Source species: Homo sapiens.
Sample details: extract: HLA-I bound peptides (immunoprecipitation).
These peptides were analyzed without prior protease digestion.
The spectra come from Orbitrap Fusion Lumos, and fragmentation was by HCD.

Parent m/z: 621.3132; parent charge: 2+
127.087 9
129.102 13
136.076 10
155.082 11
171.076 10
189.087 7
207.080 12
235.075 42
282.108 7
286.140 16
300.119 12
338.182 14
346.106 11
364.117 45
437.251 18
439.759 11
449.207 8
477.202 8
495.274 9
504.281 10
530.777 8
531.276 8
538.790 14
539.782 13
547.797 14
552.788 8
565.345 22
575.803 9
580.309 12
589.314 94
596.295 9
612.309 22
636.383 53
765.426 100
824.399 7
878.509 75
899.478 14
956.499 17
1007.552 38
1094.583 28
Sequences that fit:
- M[Oxidation]SEIEAKVRY (confidence 99%)
Calculated monoisotopic mass: 1240.6122 Da
Error: -0.3 ppm
Cleavages seen: 9 of 9
Protein: Talin-1 (TLN1, Q9Y490)
Location: 289-298
Fragment assignments: imm Y (136.076), b2-CH4SO (171.076), a2 (207.080), b2 (235.075), b3-CH4SO (300.119), y2 (338.182), b3-H2O (346.106), b3 (364.117), y3 (437.251), y7++ (439.759), a4 (449.207), b4 (477.202), y8-H2O++ (495.274), y8++ (504.281), b9++ (530.777), b9++ isotope (531.276), y9-H2O++ (538.790), y9++ (547.797), y4 (565.345), precursor-CH4SO++ (589.314), precursor-H2O++ (612.309), y5 (636.383), y6 (765.426), y7 (878.509), y8 (1007.552), y9 (1094.583)